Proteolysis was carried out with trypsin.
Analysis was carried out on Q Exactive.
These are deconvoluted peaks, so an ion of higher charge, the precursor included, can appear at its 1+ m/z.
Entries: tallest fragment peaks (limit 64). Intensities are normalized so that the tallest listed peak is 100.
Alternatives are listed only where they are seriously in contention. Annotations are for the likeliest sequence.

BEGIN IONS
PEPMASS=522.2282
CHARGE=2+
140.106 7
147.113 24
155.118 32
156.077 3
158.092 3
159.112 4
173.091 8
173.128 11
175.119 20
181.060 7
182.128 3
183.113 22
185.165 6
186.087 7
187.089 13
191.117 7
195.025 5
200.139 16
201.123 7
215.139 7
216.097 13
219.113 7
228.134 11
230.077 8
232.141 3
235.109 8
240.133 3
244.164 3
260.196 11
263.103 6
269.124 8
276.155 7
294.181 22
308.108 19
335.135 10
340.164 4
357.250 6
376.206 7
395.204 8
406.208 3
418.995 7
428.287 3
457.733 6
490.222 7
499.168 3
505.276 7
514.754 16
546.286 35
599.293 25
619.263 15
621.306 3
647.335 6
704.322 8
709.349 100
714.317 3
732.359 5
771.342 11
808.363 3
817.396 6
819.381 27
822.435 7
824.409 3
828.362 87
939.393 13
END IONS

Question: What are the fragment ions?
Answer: 828.362 [y8]; 599.293 [y5]; 175.119 [y1]; 216.097 [b2]; 939.393 [y9-NH3]; 771.342 [y7]; 395.204 [y3]; 230.077 [int GGD]; 714.317 [y6]; 158.092 [y1-NH3]; 232.141 [y2]

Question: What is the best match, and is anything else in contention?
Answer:
1. SQGGDGFYGR - very high, 99%

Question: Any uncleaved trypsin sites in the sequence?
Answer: The peptide contains none.

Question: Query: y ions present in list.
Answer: y1, y2, y3, y5, y6, y7 and y8.

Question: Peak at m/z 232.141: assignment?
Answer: m/z 232.141 is labelled y2, which refers to the last 2 residues (GR), charge 1+.